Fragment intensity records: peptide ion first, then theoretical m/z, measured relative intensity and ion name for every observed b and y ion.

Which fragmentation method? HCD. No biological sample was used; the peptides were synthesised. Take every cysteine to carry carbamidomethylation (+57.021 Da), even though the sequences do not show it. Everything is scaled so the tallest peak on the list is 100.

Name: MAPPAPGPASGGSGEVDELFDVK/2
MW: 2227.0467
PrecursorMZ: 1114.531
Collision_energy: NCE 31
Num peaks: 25
147.11 5 y1
246.18 11 y2
300.14 1 b3
361.21 4 y3
397.19 2 b4
468.23 4 b5
508.28 4 y4
621.36 2 y5
750.40 3 y6
803.88 3 y16²⁺
832.39 2 y17²⁺
865.43 2 y7
880.92 27 y18²⁺
916.44 5 y19²⁺
964.50 1 y8
964.97 4 y20²⁺
1013.49 100 y21²⁺
1093.54 1 y9
1351.64 4 y13
1438.67 3 y14
1606.76 3 y16
1663.78 2 y17
1760.83 11 y18
1831.87 1 y19
1928.92 1 y20

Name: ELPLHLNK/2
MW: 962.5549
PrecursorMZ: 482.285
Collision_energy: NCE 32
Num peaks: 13
147.11 26 y1
243.13 16 b2
256.15 6 y4²⁺
261.16 15 y2
312.70 3 y5²⁺
352.21 6 b6²⁺
361.22 100 y6²⁺
374.24 16 y3
417.76 4 y7²⁺
511.30 48 y4
624.38 18 y5
703.41 6 b6
721.44 93 y6

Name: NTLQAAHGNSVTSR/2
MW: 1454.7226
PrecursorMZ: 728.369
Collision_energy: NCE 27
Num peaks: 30
175.12 7 y1
216.10 27 b2
262.15 5 y2
329.18 16 b3
363.20 10 y3
429.21 7 y8²⁺
457.24 14 b4
462.27 4 y4
464.73 3 y9²⁺
500.25 8 y10²⁺
528.28 18 b5
549.30 7 y5
564.28 29 y11²⁺
599.31 12 b6
620.82 56 y12²⁺
663.34 9 y6
671.35 18 y13²⁺
720.36 100 y7
736.37 29 b7
793.40 6 b8
857.42 87 y8
907.44 3 b9
928.46 62 y9
994.47 3 b10
999.50 70 y10
1093.54 5 b11
1127.56 47 y11
1194.59 4 b12
1240.64 11 y12
1281.62 3 b13

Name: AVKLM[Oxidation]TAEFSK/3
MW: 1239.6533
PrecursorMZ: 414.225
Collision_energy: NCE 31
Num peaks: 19
147.11 95 y1
171.11 27 b2
234.14 68 y2
280.17 2 b5²⁺
299.21 2 b3
330.69 5 b6²⁺
381.21 56 y3
412.29 5 b4
430.73 2 b8²⁺
471.73 10 y8²⁺
510.26 44 y4
535.78 100 y9²⁺
559.33 5 b5
581.29 37 y5
660.37 5 b6
682.34 46 y6
829.38 41 y7
860.45 10 b8
942.46 63 y8

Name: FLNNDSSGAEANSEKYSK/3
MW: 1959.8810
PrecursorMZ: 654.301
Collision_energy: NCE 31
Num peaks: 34
147.11 10 y1
234.14 16 y2
261.16 39 b2
371.19 1 y6²⁺
375.20 8 b3
397.21 18 y3
428.21 3 y7²⁺
463.73 8 y8²⁺
489.25 2 b4
525.30 11 y4
528.25 7 y9²⁺
563.77 5 y10²⁺
592.28 19 y11²⁺
604.27 4 b5
635.80 21 y12²⁺
679.32 33 y13²⁺
736.83 26 y14²⁺
741.38 12 y6
778.34 1 b7
793.85 35 y15²⁺
835.36 3 b8
850.87 100 y16²⁺
855.42 18 y7
906.40 2 b9
907.41 15 y17²⁺
907.90 14 b17²⁺
926.46 21 y8
1055.50 16 y9
1106.47 1 b11
1126.54 6 y10
1183.56 13 y11
1270.59 10 y12
1357.62 7 y13
1472.65 4 y14

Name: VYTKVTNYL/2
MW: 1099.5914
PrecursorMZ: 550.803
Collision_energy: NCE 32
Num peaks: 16
132.10 73 y1
263.14 55 b2
295.17 65 y2
364.19 15 b3
403.72 2 b7²⁺
409.21 5 y3
492.28 33 b4
510.26 13 y4
591.35 30 b5
609.32 6 y5
692.40 21 b6
737.42 19 y6
806.44 78 b7
838.47 100 y7
969.50 17 b8
1001.53 27 y8

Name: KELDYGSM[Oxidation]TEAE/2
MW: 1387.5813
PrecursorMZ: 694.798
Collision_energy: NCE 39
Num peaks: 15
148.06 100 y1
219.10 64 y2
258.14 11 b2
353.67 2 b6²⁺
371.23 22 b3
470.71 1 b8²⁺
486.26 26 b4
521.23 2 b9²⁺
649.32 14 b5
683.26 2 y6
706.34 13 b6
793.37 16 b7
940.41 5 b8
1041.46 3 b9
1170.50 2 b10

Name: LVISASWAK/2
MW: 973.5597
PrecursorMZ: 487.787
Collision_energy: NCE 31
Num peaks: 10
147.11 4 y1
213.16 40 b2
218.15 6 y2
381.71 2 y7²⁺
404.23 9 y3
491.26 9 y4
562.30 17 y5
649.33 57 y6
762.41 100 y7
861.48 13 y8

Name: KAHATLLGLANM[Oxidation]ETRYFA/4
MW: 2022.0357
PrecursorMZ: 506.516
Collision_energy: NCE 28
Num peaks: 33
200.14 4 b2
237.12 29 y2
255.15 16 b5²⁺
311.69 33 b6²⁺
326.20 3 b10³⁺
337.20 8 b3
364.22 3 b11³⁺
368.23 64 b7²⁺
396.74 35 b8²⁺
400.19 3 y3
408.24 8 b4
413.23 19 b12³⁺
453.28 100 b9²⁺
467.21 9 y7²⁺
488.80 83 b10²⁺
509.28 11 b5
524.23 9 y8²⁺
541.96 33 b15³⁺
545.82 64 b11²⁺
556.29 17 y4
619.34 18 b12²⁺
622.37 35 b6
645.34 3 b17³⁺
657.34 80 y5
701.35 4 y12²⁺
735.45 13 b7
786.38 63 y6
792.47 33 b8
812.44 24 b15²⁺
893.97 16 b16²⁺
905.56 13 b9
933.41 10 y7
976.59 8 b10

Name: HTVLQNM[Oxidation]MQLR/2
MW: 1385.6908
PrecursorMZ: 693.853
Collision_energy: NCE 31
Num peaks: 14
175.12 24 y1
239.11 100 b2
288.20 6 y2
338.18 23 b3
416.26 7 y3
451.27 12 b4
525.27 4 y8²⁺
547.30 9 y4
579.32 7 b5
808.38 17 y6
936.44 28 y7
1049.52 40 y8
1148.59 51 y9
1249.64 34 y10

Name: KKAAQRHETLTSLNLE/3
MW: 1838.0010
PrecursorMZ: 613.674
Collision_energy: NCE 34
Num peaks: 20
129.10 18 b2²⁺
148.06 41 y1
200.14 13 b4²⁺
257.20 6 b2
261.14 28 y2
328.23 2 b3
399.27 1 b4
475.27 4 b8²⁺
525.79 10 b9²⁺
582.34 23 b10²⁺
632.86 24 b11²⁺
676.38 50 b12²⁺
683.43 3 b6
732.92 39 b13²⁺
789.94 100 b14²⁺
820.49 2 b7
846.48 7 b15²⁺
949.53 3 b8
1050.58 2 b9
1163.66 2 b10

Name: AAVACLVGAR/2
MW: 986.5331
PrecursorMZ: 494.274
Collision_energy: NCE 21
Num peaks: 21
143.08 21 b2
175.12 5 y1
242.15 53 b3
246.16 6 y2
303.18 42 y3
313.19 23 b4
338.18 9 y6²⁺
373.70 10 y7²⁺
402.25 27 y4
423.24 79 y8²⁺
458.76 10 y9²⁺
473.22 9 b5
515.33 25 y5
586.30 14 b6
675.36 67 y6
685.37 14 b7
742.39 3 b8
746.40 100 y7
813.43 2 b9
845.47 25 y8
916.50 1 y9

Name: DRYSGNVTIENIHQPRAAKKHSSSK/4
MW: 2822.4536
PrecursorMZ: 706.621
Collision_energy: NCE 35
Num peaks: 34
147.11 13 y1
234.14 6 y2
272.14 5 b2
321.18 7 y3
347.15 5 b6²⁺
396.69 8 b7²⁺
408.21 20 y4
435.20 2 b3
447.21 19 b8²⁺
487.94 5 y13³⁺
522.23 6 b4
545.27 19 y5
563.65 4 y15³⁺
579.25 11 b5
598.85 11 y11²⁺
606.66 3 y16³⁺
644.36 6 y17³⁺
662.88 12 y12²⁺
673.36 6 y6
693.30 100 b6
731.41 35 y13²⁺
787.95 16 y14²⁺
792.36 36 b7
801.46 3 y7
844.97 31 y15²⁺
893.41 31 b8
909.49 48 y16²⁺
966.03 32 y17²⁺
1006.50 7 b9
1016.56 18 y18²⁺
1135.54 5 b10
1196.69 8 y11
1249.58 4 b11
1324.74 3 y12